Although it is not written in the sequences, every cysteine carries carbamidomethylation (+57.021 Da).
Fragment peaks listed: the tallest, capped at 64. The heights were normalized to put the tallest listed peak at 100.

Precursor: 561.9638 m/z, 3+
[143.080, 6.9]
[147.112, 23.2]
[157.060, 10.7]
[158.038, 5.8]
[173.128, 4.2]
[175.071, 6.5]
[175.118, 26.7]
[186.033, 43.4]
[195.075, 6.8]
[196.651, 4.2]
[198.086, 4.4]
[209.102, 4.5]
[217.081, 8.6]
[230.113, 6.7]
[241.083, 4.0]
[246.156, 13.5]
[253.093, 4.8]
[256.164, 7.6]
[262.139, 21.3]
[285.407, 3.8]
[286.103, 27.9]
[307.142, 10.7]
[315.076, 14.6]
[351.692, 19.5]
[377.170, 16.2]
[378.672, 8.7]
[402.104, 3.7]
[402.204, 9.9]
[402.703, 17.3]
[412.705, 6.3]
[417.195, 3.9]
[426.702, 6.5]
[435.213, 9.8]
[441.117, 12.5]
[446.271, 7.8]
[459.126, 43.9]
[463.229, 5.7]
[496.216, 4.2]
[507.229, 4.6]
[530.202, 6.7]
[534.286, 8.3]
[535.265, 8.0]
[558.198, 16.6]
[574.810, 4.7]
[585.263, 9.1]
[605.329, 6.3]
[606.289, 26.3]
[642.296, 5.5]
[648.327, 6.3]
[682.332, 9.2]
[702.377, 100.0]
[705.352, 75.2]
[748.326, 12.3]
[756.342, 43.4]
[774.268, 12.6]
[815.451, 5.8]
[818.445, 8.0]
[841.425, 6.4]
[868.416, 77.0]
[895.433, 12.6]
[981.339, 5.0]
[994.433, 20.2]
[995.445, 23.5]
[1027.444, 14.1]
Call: DGRGAGQNIIPASTGAAK
Confidence: fairly confident
Mods: none
Calculated mass: 1682.8700 Da
Precursor error: -0.3 ppm
Intensity explained: 25%
Precursor neutral mass: 1682.870 Da
Peak labels: 147.112 is y1, 230.113 is internal-TGA, 351.692 is y8++, 378.672 is b8++, 426.702 is b9-NH3++, 435.213 is b9++, 534.286 is y6, 605.329 is y7, 642.296 is b7, 702.377 is y8, 756.342 is b8, 815.451 is y9

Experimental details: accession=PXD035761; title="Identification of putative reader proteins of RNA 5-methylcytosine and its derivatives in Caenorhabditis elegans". In terms of species, the sample is from Caenorhabditis elegans. Sample details: material: whole worm lysate, RNA bait pulldown; time: gravid adult; medium: NGM plates with E. coli HB101. Proteolysis: trypsin. Instrument used: Q Exactive. Charge deconvolution was applied to those fragments whose charge was readable.